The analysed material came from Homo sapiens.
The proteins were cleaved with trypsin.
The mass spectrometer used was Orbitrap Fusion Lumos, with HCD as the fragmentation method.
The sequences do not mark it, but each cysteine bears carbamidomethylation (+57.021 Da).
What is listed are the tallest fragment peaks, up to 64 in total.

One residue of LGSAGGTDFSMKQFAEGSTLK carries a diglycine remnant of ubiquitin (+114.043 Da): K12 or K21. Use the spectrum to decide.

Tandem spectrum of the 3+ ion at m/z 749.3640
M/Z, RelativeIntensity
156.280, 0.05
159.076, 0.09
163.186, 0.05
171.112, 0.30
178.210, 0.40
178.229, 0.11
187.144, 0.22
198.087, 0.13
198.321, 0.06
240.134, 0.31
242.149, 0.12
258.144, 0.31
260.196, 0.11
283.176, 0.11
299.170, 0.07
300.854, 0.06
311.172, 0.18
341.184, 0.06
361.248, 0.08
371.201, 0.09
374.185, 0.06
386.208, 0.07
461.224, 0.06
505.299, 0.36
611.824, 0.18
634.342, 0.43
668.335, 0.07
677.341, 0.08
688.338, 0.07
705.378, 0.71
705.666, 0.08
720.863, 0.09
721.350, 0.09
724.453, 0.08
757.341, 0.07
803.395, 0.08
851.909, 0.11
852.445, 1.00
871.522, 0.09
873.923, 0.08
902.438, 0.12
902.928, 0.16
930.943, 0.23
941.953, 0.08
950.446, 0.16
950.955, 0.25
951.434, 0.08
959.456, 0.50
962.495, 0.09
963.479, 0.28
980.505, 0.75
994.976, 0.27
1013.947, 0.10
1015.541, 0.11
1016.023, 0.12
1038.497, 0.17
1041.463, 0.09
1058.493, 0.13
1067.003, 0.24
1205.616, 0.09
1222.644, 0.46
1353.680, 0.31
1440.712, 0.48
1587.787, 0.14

Assigned site K12: LGSAGGTDFSMK[GG]QFAEGSTLK. y7 at 705.378, y8 at 852.445 and y9 at 980.505 will fit K12 but will not fit K21.

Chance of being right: 99%
Annotated peaks: [(260.196, "y2"), (361.248, "y3"), (505.299, "y5"), (634.342, "y6"), (705.378, "y7"), (852.445, "y8"), (980.505, "y9"), (1222.644, "y10"), (611.824, "y10++"), (1353.680, "y11"), (677.341, "y11++"), (1440.712, "y12"), (720.863, "y12++"), (1587.787, "y13"), (851.909, "y14++"), (902.438, "y15++"), (930.943, "y16++"), (959.456, "y17++"), (994.976, "y18++"), (1038.497, "y19++"), (1067.003, "y20++"), (171.112, "b2"), (258.144, "b3"), (386.208, "b5"), (962.495, "y9-H2O"), (963.479, "y9-NH3"), (1205.616, "y10-NH3"), (668.335, "y11-H2O++"), (950.446, "y17-H2O++"), (950.955, "y17-NH3++"), (1058.493, "y20-NH3++"), (240.134, "b3-H2O"), (311.172, "b4-H2O"), (159.076, "int SA"), (371.201, "int K[GG]Q"), (374.185, "int MK[GG]")]